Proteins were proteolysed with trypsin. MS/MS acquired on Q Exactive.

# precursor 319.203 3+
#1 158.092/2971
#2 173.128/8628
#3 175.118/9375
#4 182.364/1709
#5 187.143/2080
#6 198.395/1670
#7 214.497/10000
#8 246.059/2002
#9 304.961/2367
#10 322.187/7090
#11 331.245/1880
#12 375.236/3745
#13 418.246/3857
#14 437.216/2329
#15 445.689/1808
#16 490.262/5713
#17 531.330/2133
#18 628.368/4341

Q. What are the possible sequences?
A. IITPIKDR [near certain, 99%]

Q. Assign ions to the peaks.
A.
y1-NH3: 158.092
y1: 175.118
y3: 418.246
y4: 531.330
y5: 628.368